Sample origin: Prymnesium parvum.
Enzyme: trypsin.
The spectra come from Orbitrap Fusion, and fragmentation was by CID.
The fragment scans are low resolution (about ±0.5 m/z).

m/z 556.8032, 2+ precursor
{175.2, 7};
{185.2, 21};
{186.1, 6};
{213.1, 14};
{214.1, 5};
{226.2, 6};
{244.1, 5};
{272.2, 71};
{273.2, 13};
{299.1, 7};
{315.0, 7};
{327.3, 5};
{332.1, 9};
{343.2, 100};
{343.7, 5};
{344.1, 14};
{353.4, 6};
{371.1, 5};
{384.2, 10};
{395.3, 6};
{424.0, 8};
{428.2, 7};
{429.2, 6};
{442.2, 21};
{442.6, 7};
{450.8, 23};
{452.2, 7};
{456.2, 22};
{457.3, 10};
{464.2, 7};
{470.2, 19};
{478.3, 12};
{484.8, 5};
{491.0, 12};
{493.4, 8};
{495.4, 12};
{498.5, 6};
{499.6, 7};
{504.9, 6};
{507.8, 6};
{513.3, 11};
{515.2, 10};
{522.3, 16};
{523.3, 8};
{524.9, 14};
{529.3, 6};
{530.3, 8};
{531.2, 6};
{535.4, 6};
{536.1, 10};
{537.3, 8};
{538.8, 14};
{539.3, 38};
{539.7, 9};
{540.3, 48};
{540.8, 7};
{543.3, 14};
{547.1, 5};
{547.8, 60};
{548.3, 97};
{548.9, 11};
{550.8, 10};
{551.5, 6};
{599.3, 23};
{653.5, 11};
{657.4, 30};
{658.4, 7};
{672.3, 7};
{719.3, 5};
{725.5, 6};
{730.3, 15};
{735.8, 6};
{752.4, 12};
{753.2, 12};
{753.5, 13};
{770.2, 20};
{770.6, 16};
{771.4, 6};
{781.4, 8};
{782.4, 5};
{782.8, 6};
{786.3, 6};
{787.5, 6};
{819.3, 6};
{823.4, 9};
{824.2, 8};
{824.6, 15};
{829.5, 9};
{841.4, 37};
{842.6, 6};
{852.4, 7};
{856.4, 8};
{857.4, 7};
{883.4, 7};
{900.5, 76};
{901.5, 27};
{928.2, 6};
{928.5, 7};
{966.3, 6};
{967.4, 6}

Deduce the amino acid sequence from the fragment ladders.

With m/z 556.8032 and charge 2+, the precursor has a neutral mass of 1111.592 Da.

y ions, from the C-terminus, starting at water plus a proton (19.018):
y1 175.2: +156.2 = R
y2 272.2: +97.0 = P
y3 343.2: +71.0 = A
y4 442.2: +99.0 = V
y5 543.3: +101.1 = T
y6 657.4: +114.1 = N
y8 900.5: +243.1 = a gap, perhaps D + K/Q, or E + N, or G + W, or R + S
From the final y ion to the whole peptide (MH+): 212.1 = a gap, perhaps D + P, or L/I + V

b ions read from the N-terminal end; the starting point is a proton (1.007):
b2 213.1: +212.1 = a gap, perhaps D + P, or L/I + V
b3 327.3: +114.2 = N
b4 456.2: +128.9 = E
b? 770.2: +314.0 = a gap, perhaps K/Q + W
b? 841.4: +71.2 = A
Last b -> MH+ - H2O (whole peptide): 253.2 = a gap, perhaps P + R

The steps fix [212.1 Da]NENTVAPR, where a mass stands for residues that they leave open.

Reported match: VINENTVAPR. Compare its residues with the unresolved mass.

- VI: calculated 212.152, observed 212.1
Total: 1111.599 Da calculated, 1111.592 Da from the precursor.

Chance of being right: 0.99
Annotated peaks: 175.2 [y(1)], 185.2 [a(2)], 213.1 [b(2)], 272.2 [y(2)], 299.1 [a(3)], 327.3 [b(3)], 343.2 [y(3)], 428.2 [a(4)], 442.2 [y(4)], 450.8 [y(8)++], 456.2 [b(4)], 543.3 [y(5)], 547.8 [p-H2O++], 657.4 [y(6)], 658.4 [y(6) M+1], 752.4 [b(7)-H2O], 770.2 [b(7)], 823.4 [b(8)-H2O], 841.4 [b(8)], 842.6 [b(8) M+1], 883.4 [y(8)-NH3], 900.5 [y(8)], 901.5 [y(8) M+1]